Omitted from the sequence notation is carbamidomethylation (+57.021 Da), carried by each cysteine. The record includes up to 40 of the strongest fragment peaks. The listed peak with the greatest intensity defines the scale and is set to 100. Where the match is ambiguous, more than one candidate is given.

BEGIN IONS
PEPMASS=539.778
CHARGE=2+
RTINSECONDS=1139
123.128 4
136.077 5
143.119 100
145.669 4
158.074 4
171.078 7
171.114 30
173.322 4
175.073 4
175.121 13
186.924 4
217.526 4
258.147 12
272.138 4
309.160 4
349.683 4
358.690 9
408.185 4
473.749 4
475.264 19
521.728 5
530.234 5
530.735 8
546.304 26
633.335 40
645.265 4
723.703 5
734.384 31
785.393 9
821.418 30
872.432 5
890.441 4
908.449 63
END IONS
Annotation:
m/z 143.119: a2
m/z 171.114: b2
m/z 175.073: SS internal
m/z 175.121: y1
m/z 258.147: b3
m/z 272.138: y2-NH3
m/z 358.690: y7-H2O²⁺
m/z 475.264: y4
m/z 546.304: y5
m/z 633.335: y6
m/z 734.384: y7
m/z 821.418: y8
m/z 890.441: y9-H2O
m/z 908.449: y9
Proposed peptide: GISSTSASVNR
Probability correct: 99%
PTMs: none
Theoretical neutral mass: 1077.5415 Da
Share of listed intensity explained: 81%
Backbone bonds with an ion: 7 of 10
Neutral mass: 1077.541 Da
Specificity: one end was not made by the enzyme
Order not fixed by the main ion series: G1-I2, S8-N10

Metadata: Proteolytic enzyme: trypsin. Acquisition: HCD on Orbitrap Exploris 480.